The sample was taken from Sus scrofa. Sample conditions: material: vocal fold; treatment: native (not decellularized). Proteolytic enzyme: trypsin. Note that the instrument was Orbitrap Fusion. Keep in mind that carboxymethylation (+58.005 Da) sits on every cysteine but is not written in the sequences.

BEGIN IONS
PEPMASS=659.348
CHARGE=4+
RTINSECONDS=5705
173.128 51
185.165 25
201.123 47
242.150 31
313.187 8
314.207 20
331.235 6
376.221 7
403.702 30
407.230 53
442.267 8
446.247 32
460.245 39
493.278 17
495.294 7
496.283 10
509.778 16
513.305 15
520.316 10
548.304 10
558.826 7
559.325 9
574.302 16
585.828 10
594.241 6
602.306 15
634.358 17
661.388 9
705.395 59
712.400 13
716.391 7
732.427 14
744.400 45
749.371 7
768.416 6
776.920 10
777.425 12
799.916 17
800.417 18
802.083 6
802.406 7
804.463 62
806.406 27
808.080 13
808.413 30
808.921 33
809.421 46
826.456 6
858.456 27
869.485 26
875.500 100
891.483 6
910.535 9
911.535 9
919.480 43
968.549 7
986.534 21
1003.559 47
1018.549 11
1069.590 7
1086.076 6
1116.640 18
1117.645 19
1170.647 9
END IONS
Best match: VIHDHFGIVEGLM(+15.99)TTVHAITATQK
Certainty: firm
Modified residues: oxidation on M13
Formula: C117H188N32O35S
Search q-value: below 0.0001
Measured neutral mass: 2633.363 Da
Fragment matches: y3 +TQK at 376.221; y5 +TA at 548.304; y6 +I at 661.388; y7 +A at 732.427; y8 +H at 869.485; y9 +V at 968.549; y11 +TT at 1170.647; y11++ at 585.828; y14++ +GLM(+15.99) at 744.400; y15++ +E at 808.921; y16++ +V at 858.456; y22+++ at 808.080; b5 at 602.306; b6 +F at 749.371; b7++ +G at 403.702; b8 +I at 919.480; b8++ at 460.245; b9 +V at 1018.549; b9++ at 509.778; b10++ +E at 574.302; y14-CH4SO++ at 712.400; y15-CH4SO++ at 776.920; y15-H2O++ at 799.916; y16-CH4SO++ at 826.456; a2 at 185.165; a8 at 891.483; y15-CH4SO++ isotope at 777.425; y15-H2O++ isotope at 800.417; y22+++ isotope at 808.413; y15++ isotope at 809.421
Probable second peptide in the scan: SLLQAVANLPYK/2 at m/z 658.88, with b2 at 201.123; b3 at 314.207; y3 at 407.230; b4 at 442.267; b5 at 513.305; y4 at 520.316; y5 at 634.358; y6 at 705.395; y7 at 804.463; y8 at 875.500; b9 at 910.535; y9 at 1003.559; y10 at 1116.640